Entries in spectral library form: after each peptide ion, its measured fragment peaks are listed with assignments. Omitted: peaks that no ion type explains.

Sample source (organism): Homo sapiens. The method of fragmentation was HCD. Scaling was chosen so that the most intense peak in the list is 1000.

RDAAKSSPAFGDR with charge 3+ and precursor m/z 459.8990
1) 141.102 = 141 [int. PA-CO]
2) 157.097 = 68 [int. SP-CO]
3) 169.096 = 133 [int. PA]
4) 175.119 = 234 [y(1)]
5) 185.090 = 84 [int. SP]
6) 200.137 = 58 [int. AK]
7) 271.655 = 42 [b(5)^2+]
8) 272.137 = 59 [b(2)]
9) 306.166 = 302 [b(6)-H2O^2+]
10) 315.171 = 189 [b(6)^2+]
11) 331.665 = 732 [y(6)^2+]
12) 343.172 = 72 [b(3)]
13) 347.167 = 217 [y(3)]
14) 349.682 = 115 [b(7)-H2O^2+]
15) 358.687 = 205 [b(7)^2+]
16) 375.181 = 46 [y(7)^2+]
17) 386.214 = 237 [a(4)]
18) 407.212 = 49 [b(8)^2+]
19) 414.208 = 487 [b(4)]
20) 477.212 = 42 [y(4)-NH3]
21) 494.234 = 625 [y(4)]
22) 542.305 = 310 [b(5)]
23) 565.271 = 603 [y(5)]
24) 611.319 = 43 [b(6)-H2O]
25) 629.335 = 104 [b(6)]
26) 662.324 = 1000 [y(6)]
27) 688.369 = 160 [a(7)]
28) 698.357 = 135 [b(7)-H2O]
29) 716.364 = 200 [b(7)]
30) 749.353 = 232 [y(7)]
31) 836.389 = 203 [y(8)]
Confidence in the match: 99%